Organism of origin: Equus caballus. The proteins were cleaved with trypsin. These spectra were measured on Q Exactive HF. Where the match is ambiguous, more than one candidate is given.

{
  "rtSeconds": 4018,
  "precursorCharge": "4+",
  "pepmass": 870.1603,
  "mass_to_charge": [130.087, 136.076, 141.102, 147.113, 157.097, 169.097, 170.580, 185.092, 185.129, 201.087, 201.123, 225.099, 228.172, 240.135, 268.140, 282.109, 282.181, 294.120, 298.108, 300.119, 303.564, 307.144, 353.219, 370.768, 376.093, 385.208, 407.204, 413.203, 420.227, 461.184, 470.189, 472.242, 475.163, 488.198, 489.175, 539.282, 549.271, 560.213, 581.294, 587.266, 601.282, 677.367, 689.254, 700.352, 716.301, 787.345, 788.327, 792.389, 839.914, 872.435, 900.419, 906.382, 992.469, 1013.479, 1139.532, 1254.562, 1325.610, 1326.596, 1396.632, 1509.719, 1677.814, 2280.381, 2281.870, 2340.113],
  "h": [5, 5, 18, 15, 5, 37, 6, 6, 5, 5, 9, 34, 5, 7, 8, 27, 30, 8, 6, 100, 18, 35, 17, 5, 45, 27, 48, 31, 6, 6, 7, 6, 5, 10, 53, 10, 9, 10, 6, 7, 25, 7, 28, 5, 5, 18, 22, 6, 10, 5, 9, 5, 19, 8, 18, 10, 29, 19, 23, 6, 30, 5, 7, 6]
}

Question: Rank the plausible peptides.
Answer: SHC(+47.98)IAEVKEDDLPSDLPALAADFAEDKEIC(+57.02)K (prob. 0.90)

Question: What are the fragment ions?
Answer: {"y(1)-NH3": 130.087, "y(1)": 147.113, "b(2)": 225.099, "internal PSD-H2O": 282.109, "internal LPA": 282.181, "internal PSD": 300.119, "y(2)": 307.144, "internal PALA": 353.219, "b(3)": 376.093, "internal DLPS": 413.203, "y(3)": 420.227, "a(4)": 461.184, "internal VKED": 472.242, "internal KEDD": 488.198, "b(4)": 489.175, "internal PALAAD": 539.282, "y(4)": 549.271, "b(5)": 560.213, "internal PSDLPA": 581.294, "y(5)": 677.367, "b(6)": 689.254, "b(7)": 788.327, "y(6)": 792.389, "y(8)": 992.469, "y(9)": 1139.532, "y(10)": 1254.562, "y(11)": 1325.610, "y(12)": 1396.632, "y(13)": 1509.719, "y(15)": 1677.814}

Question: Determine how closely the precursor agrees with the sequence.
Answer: Against the calculated m/z of 870.1564, the error is +4.5 ppm.